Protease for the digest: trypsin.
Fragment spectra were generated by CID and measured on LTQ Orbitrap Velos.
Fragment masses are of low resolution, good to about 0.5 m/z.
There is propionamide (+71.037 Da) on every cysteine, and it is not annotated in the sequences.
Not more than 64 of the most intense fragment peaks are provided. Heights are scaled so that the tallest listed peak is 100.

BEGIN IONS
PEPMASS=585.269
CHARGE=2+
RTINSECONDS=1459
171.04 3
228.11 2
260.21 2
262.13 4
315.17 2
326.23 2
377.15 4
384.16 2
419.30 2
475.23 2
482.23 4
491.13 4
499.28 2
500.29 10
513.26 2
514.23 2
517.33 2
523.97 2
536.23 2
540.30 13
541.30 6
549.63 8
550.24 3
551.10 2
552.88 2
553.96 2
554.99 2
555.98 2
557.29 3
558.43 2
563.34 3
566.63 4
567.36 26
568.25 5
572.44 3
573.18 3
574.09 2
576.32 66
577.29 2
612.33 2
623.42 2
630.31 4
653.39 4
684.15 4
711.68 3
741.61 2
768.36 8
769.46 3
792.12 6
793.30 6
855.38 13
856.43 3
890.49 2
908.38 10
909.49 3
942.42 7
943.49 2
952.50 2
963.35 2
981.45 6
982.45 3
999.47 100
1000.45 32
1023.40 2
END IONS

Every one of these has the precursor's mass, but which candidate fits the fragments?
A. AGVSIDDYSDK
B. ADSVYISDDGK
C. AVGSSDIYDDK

Best fit: C

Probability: 0.99
Fragment annotation: b2 at 171.04, y2 at 262.13, y3 at 377.15, b5-H2O at 384.16, y9++ at 500.29, y4 at 540.30, y10++ at 549.63, parent-H2O++ at 576.32, b7 at 630.31, y5 at 653.39, y6 at 768.36, y6 isotope at 769.46, b8 at 793.30, y7 at 855.38, y7 isotope at 856.43, b9 at 908.38, b9 isotope at 909.49, y8 at 942.42, y8 isotope at 943.49, y9-H2O at 981.45, y9 at 999.47, y9 isotope at 1000.45, b10 at 1023.40